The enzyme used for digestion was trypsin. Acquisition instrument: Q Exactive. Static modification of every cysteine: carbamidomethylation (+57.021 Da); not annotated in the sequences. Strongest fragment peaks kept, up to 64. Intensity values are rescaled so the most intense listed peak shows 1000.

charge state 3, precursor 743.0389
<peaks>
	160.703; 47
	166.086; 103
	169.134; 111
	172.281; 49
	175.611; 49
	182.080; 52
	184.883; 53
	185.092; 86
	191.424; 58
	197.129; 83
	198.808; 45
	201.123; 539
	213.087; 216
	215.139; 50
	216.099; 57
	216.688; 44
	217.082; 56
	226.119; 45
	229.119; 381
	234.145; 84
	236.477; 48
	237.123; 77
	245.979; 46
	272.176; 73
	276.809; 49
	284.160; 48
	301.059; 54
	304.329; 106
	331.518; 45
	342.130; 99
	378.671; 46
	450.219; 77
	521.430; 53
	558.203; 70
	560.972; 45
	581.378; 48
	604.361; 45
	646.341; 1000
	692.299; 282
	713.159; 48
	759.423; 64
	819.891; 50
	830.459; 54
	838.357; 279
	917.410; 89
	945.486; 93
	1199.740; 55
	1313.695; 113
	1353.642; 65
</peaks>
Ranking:
  VEPDESEKPVATDALPVSESK (90%)
Elemental formula: C95H155N23O38
Backbone bonds with an ion: 8 of 20
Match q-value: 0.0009
Peak annotations: 646.341 is y_6, 201.123 is a_2, 229.119 is b_2, 213.087 is int PD, 1313.695 is y_13, 169.134 is int PV-CO, 342.130 is int EPD, 945.486 is y_9, 185.092 is int PD-CO, 234.145 is y_2, 197.129 is int PV, 450.219 is y_4, 558.203 is int PDESE, 759.423 is y_7, 217.082 is int ES, 830.459 is y_8, 284.160 is int PVS